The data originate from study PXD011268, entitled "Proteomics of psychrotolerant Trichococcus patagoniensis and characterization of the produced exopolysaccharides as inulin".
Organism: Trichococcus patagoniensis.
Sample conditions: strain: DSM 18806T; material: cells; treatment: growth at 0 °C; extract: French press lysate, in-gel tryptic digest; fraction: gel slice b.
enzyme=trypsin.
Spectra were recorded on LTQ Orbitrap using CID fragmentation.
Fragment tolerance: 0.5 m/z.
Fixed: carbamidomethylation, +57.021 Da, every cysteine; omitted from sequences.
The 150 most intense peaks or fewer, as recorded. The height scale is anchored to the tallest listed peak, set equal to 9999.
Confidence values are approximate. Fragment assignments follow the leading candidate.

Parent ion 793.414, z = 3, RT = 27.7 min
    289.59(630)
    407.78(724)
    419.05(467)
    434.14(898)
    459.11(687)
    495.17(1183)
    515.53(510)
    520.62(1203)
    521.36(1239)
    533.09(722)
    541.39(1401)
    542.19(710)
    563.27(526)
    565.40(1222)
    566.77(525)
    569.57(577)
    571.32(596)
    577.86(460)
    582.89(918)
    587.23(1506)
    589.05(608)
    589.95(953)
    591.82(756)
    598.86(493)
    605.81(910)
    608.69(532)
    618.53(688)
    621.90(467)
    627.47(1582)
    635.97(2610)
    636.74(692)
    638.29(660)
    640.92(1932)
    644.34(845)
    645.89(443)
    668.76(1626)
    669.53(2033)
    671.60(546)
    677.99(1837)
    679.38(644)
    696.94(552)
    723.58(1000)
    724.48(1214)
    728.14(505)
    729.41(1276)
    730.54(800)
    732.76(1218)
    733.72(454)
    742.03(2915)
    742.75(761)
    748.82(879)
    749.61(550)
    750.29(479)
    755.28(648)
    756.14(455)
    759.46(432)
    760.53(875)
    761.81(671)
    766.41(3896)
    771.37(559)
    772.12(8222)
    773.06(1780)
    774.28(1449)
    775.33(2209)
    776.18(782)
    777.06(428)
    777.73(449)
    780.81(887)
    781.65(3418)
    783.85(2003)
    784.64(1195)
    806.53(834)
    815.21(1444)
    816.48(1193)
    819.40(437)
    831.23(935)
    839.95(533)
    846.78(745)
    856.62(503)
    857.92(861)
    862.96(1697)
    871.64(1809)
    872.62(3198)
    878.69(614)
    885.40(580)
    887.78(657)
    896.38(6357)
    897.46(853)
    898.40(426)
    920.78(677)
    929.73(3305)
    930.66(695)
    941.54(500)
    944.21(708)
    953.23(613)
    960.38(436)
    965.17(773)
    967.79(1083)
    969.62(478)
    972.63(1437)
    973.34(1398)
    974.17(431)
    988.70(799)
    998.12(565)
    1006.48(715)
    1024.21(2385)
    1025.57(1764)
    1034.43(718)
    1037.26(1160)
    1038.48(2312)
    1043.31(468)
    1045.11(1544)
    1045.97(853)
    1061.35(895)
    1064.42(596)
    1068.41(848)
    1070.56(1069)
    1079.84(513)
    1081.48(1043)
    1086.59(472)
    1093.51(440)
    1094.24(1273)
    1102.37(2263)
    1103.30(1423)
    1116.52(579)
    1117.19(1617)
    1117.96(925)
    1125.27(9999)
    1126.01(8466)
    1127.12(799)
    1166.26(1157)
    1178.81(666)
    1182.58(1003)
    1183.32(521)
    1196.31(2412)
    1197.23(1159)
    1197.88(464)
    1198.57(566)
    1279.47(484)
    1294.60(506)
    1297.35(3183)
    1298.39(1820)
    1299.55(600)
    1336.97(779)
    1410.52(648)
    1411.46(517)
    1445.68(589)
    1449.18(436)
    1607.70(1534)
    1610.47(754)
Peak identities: 434.14 [y3] | 635.97 [y5] | 1024.21 [y8] | 1125.27 [y9] | 1196.31 [y10] | 1297.35 [y11] | 1410.52 [y12] | 896.38 [y16++] | 1126.01 [y20++] | 587.23 [b5] | 772.12 [b7] | 1081.48 [b10] | 541.39 [b10++] | 1182.58 [b11] | 627.47 [b12++] | 677.99 [b13++] | 742.03 [b14++] | 815.21 [b15++] | 871.64 [b16++] | 929.73 [b17++] | 973.34 [b18++] | 1038.48 [b19++] | 1102.37 [b20++] | 1064.42 [b10-NH3] | 668.76 [b13-H2O++] | 732.76 [b14-H2O++] | 862.96 [b16-H2O++] | 773.06 [b7 iso1] | 1197.23 [y10 iso1] | 1298.39 [y11 iso1] | 1411.46 [y12 iso1]
Shortlist:
- KCNALGKPVITATQM[+15.9949]LDSMQR 99%
Mods: oxidation on M15
Elemental formula: C98H172N30O32S3
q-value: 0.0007
Protein match: Pyruvate kinase (C8U37_10753, A0A2T5ILI6)
Location: 266-286
Protein's organism: Trichococcus patagoniensis
Residues the ladder does not order: C2-L5, G6-K7, P8-V9